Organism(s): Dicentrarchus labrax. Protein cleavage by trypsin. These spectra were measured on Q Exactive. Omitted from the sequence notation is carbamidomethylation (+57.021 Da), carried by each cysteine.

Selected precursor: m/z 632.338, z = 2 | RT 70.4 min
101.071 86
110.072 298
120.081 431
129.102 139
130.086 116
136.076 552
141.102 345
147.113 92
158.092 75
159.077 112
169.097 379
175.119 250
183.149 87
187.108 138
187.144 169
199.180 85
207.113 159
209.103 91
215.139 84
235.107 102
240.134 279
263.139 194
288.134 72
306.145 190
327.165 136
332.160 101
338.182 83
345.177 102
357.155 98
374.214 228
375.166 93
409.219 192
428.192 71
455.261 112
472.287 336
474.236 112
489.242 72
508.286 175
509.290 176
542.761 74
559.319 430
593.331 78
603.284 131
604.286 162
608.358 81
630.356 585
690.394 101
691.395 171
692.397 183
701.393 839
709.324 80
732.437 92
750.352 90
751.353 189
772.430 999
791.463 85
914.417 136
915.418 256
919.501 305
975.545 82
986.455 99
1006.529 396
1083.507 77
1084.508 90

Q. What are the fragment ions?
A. 772.430 (y8), 701.393 (y7), 630.356 (y6), 120.081 (immonium F), 559.319 (y5), 1006.529 (y10), 169.097 (int. SV-H2O), 472.287 (y4), 919.501 (y9), 240.134 (b3-H2O), 175.119 (y1), 306.145 (int. SFA), 207.113 (int. SF-CO), 187.108 (int. SV), 327.165 (b4-H2O), 474.236 (b5-H2O), 455.261 (y4-NH3), 159.077 (b2), 345.177 (b4), 235.107 (int. SF), 158.092 (y1-NH3), 288.134 (int. SFA-H2O)

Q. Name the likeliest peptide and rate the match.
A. ASVSFAAASPLSR, 99%